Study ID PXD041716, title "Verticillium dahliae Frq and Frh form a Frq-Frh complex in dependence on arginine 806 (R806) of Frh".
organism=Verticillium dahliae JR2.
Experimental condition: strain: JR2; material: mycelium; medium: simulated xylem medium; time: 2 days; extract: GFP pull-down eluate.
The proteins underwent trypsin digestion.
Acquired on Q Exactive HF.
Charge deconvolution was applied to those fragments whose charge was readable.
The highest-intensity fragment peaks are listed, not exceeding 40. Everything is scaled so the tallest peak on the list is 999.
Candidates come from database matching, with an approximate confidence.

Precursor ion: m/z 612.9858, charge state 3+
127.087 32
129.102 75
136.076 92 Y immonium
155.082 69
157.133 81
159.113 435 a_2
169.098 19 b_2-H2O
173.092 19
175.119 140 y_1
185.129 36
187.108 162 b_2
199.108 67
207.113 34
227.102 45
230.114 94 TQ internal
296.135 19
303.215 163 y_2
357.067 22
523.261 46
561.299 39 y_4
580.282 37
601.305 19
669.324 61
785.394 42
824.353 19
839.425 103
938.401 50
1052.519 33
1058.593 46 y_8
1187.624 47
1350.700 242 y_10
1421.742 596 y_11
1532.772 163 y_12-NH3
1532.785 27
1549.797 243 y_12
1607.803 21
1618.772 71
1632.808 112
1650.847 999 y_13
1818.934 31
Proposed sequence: SVTQAYEILRDEEKR
Assignment confidence: 0.99
Modified residues: none; Elemental formula: C78H129N23O28; Calculated monoisotopic mass: 1835.9377 Da; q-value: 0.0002; From protein: Uncharacterized protein (BJF96_g1866, A0A2J8CY43); Position in protein: 55-69; Taxon: Verticillium dahliae; Order not shown by the fragments: S1-V2, Y6-E7, I8-D11